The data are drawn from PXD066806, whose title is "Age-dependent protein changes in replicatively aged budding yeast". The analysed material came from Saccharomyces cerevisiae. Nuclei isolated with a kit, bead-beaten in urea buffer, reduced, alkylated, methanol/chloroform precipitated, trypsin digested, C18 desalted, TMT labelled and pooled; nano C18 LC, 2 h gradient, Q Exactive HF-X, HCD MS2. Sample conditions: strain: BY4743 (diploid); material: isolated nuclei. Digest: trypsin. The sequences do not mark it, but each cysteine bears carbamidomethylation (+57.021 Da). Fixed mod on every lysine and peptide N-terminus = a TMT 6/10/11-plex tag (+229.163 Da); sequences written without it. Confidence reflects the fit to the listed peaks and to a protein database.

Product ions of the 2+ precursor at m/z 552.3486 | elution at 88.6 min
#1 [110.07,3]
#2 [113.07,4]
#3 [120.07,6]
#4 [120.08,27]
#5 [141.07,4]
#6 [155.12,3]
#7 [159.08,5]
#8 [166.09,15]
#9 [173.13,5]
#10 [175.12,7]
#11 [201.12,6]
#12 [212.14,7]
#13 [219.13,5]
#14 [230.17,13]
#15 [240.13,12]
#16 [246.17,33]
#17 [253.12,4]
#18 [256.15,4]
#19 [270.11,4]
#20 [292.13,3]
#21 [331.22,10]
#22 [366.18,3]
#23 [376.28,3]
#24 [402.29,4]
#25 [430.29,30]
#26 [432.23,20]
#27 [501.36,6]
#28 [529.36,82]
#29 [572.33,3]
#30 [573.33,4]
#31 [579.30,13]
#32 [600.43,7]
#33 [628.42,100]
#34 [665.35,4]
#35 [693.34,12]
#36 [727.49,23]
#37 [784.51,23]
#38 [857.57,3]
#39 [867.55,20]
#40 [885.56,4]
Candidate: TVVVVGTVT (prob. 0.99)
Theoretical neutral mass: 1102.6801 Da | Precursor mass error: +2.3 ppm | Matched intensity: 64% | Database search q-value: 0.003 | Protein's organism: Saccharomyces cerevisiae | Precursor neutral mass: 1102.683 Da | Residues whose order the peaks leave open: none
Peak labels:
#1 [110.07,3] none
#2 [113.07,4] none
#3 [120.07,6] y1
#4 [120.08,27] none
#5 [141.07,4] int(GT-H2O)
#6 [155.12,3] none
#7 [159.08,5] int(GT)
#8 [166.09,15] none
#9 [173.13,5] none
#10 [175.12,7] none
#11 [201.12,6] y2-H2O
#12 [212.14,7] none
#13 [219.13,5] y2
#14 [230.17,13] intact tag
#15 [240.13,12] none
#16 [246.17,33] none
#17 [253.12,4] none
#18 [256.15,4] none
#19 [270.11,4] none
#20 [292.13,3] none
#21 [331.22,10] b1
#22 [366.18,3] none
#23 [376.28,3] none
#24 [402.29,4] a2
#25 [430.29,30] b2
#26 [432.23,20] none
#27 [501.36,6] a3
#28 [529.36,82] b3
#29 [572.33,3] none
#30 [573.33,4] none
#31 [579.30,13] none
#32 [600.43,7] a4
#33 [628.42,100] b4
#34 [665.35,4] none
#35 [693.34,12] none
#36 [727.49,23] b5
#37 [784.51,23] b6
#38 [857.57,3] a7
#39 [867.55,20] b7-H2O
#40 [885.56,4] b7